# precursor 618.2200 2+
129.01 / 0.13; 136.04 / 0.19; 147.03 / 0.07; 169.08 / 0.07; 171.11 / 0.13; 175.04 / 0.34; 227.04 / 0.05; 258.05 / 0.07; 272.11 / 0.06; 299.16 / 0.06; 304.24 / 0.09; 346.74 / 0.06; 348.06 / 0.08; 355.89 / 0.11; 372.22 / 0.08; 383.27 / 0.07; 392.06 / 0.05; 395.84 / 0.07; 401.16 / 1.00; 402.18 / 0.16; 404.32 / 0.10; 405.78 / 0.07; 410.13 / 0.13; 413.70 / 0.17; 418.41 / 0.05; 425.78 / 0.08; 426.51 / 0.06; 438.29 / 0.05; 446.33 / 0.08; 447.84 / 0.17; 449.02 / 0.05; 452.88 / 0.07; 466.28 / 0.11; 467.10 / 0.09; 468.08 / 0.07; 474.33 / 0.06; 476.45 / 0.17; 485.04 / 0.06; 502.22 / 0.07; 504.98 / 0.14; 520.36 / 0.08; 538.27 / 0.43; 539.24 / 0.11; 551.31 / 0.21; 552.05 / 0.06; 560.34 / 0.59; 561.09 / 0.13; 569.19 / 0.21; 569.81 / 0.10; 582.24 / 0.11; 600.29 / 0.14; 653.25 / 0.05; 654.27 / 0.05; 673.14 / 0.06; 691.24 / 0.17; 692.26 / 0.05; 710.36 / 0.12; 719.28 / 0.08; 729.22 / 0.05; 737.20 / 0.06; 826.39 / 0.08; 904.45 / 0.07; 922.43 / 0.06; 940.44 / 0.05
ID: EGGS[+79.9663]DGDHPER 99%
Chemical formula: C44H67N16O24P | Calculated mass: 1234.4252 Da | Error: +0.2 ppm | From protein: 17S U2 SnRNP complex component HTATSF1 (Htatsf1, Q8BGC0) | Protein positions: 452-462 | Species: Mus musculus | Order taken from the database: E1-D5
Fragment ions: 169.08 = b2-H2O, 175.04 = y1, 304.24 = y2, 355.89 = y6++, 401.16 = y3, 402.18 = y3 isotope, 404.32 = y7-H2O++, 447.84 = y8-H3PO4++, 476.45 = y9-H3PO4++, 485.04 = b6-H3PO4, 504.98 = y10-H3PO4++, 538.27 = y4, 539.24 = y4 isotope, 569.19 = precursor-H3PO4++, 600.29 = b7-H3PO4, 653.25 = y5, 710.36 = y6, 737.20 = b8-H3PO4

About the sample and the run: Sample species: Mus musculus. Measured on Orbitrap Fusion Lumos. MS2 resolution: low (0.5 m/z tolerance).